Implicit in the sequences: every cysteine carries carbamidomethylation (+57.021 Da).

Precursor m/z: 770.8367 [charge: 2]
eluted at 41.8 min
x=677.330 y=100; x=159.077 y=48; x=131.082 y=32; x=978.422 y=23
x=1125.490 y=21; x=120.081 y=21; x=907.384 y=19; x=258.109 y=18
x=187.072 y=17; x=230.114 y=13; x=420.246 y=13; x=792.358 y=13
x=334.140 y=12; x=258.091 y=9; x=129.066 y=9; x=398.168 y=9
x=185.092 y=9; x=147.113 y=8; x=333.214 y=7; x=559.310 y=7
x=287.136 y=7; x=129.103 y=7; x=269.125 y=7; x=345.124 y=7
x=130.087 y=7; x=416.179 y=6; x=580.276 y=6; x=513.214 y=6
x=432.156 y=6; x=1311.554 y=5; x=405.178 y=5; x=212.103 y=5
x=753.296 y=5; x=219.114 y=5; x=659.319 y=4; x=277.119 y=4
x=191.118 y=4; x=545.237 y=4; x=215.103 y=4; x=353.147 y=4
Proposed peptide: SAAGEFADDPCSSVK
Confidence: high, 99%
Modifications: only the fixed ones | Chemical formula: C63H97N17O26S | Precursor mass error: +5.0 ppm | Matched intensity: 93% | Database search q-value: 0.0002 | Protein: Catenin alpha-1 (Ctnna1, P26231) | Protein's organism: Mus musculus | Measured neutral mass: 1539.659 Da | Order taken from the database: S1-A2, S13-V14
Ion assignments: y6 at 677.330, b2 at 159.077, a2 at 131.082, y9 at 978.422, y10 at 1125.490, Imm-F at 120.081, y8 at 907.384, internal AGE at 258.109, internal GE at 187.072, b3 at 230.114, y4 at 420.246, y7 at 792.358, internal GEF at 334.140, internal PC at 258.091, internal AG at 129.066, b5-H2O at 398.168, y1 at 147.113, y3 at 333.214, b4 at 287.136, y1-H2O at 129.103, b4-H2O at 269.125, internal PCS at 345.124, y1-NH3 at 130.087, b5 at 416.179, y5 at 580.276, internal PCSS at 432.156, y12 at 1311.554, internal AGEF at 405.178, b3-H2O at 212.103, internal FA at 219.114, y6-H2O at 659.319, internal EF at 277.119, internal FA-CO at 191.118, b6-H2O at 545.237

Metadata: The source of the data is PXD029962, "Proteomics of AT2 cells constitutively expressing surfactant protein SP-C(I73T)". Sampled organism(s): Mus musculus. Recorded for this sample: strain: C57BL/6J; material: isolated lung alveolar type 2 cells; genotype: Sftpc I73T knock-in with Emc3 deletion in AT2 cells (I73T/CreERT;Emc3 flox/flox). The proteins underwent trypsin digestion. Instrument: Q Exactive HF (fragmentation by HCD).